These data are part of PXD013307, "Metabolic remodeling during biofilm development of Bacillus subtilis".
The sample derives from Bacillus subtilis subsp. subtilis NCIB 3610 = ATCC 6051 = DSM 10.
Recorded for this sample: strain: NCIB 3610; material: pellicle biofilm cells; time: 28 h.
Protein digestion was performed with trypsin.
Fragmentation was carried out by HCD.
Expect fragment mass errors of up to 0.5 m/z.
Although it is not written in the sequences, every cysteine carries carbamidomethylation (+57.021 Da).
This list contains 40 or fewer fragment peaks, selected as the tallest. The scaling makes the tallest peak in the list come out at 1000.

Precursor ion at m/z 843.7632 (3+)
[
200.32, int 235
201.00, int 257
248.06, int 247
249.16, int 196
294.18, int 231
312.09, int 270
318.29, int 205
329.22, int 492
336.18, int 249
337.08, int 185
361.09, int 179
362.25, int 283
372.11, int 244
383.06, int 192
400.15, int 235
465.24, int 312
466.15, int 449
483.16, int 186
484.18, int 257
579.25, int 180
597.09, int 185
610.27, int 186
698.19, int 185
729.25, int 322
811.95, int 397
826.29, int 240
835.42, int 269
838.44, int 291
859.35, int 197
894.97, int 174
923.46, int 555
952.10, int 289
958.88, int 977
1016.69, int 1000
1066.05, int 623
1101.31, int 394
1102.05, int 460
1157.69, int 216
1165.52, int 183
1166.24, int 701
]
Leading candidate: AQEAVDAGITCLGENRDAELLRK
Conf.: 90%
Precursor mass error: +1.0 ppm
Backbone bonds with an ion: 7 of 22
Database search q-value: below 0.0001
Protein: Pyridoxal phosphate homeostasis protein (ylmE, O31727)
Position in protein: 42-64
Organism: Bacillus subtilis
Observed mass: 2528.268 Da
Residues the ladder does not order: A1-Q2, V5-D6, I9-D17, A18-K23
Ions assigned: 200.32: b(2); 312.09: b(3)-NH3; 329.22: b(3); 372.11: a(4) or b(8)++; 383.06: b(4)-NH3; 400.15: b(4); 729.25: y(6); 894.97: y(15)++; 923.46: y(16)++; 958.88: y(17)++; 1066.05: y(19)++; 1101.31: y(20)++; 1165.52: y(21)++